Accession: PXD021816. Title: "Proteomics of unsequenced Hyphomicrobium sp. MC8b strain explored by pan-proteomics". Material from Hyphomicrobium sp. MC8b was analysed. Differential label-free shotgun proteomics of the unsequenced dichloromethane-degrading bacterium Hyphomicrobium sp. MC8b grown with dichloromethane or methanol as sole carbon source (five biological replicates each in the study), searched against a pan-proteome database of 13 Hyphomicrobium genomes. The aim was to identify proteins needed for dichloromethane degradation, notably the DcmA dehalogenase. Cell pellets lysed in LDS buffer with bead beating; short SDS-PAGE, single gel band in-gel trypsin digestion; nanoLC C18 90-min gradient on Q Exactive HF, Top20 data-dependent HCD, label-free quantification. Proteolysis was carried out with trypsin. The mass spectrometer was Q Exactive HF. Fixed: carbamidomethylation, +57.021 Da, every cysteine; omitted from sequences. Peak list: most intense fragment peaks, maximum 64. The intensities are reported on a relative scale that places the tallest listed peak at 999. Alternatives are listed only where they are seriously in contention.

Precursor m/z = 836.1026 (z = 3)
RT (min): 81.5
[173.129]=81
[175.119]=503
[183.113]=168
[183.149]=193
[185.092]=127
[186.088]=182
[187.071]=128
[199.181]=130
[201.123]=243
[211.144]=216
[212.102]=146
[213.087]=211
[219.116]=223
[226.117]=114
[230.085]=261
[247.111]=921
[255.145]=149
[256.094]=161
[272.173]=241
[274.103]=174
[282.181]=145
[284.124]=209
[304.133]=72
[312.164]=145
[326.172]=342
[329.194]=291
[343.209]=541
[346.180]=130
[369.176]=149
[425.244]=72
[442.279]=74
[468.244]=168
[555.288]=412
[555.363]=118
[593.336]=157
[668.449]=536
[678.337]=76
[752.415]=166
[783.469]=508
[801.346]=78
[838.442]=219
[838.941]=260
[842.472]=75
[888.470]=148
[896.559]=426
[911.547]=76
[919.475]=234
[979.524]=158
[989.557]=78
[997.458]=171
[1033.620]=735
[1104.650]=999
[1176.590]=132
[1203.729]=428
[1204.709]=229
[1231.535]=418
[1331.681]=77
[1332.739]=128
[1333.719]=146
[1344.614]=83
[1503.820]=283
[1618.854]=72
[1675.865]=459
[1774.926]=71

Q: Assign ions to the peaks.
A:
y1: 175.119
y2: 272.173
y3: 329.194
y4: 442.279
y5: 555.363
y6: 668.449
y7: 783.469
y8: 896.559
y9: 1033.620
y10: 1104.650
y11: 1203.729
y12: 1332.739
y14: 1503.820
y14++: 752.415
y15: 1618.854
y16: 1675.865
y16++: 838.442
y17: 1774.926
b2: 247.111
b3: 346.180
y2-NH3: 255.145
y3-NH3: 312.164
y4-NH3: 425.244
y19-NH3++: 979.524
b2-CH4SO: 183.113
b3-CH4SO: 282.181
b5-CH4SO: 468.244
a2: 219.116
internal SL-CO: 173.129
internal GE: 187.071
internal SL: 201.123
internal GES-H2O: 256.094
internal GES: 274.103
internal M[Oxidation]VG: 304.133
y16++ isotope: 838.941

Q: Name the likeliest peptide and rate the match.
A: VM[Oxidation]VGESLVGDGNEVAHIDLIIGPR
Chance of being right: 0.99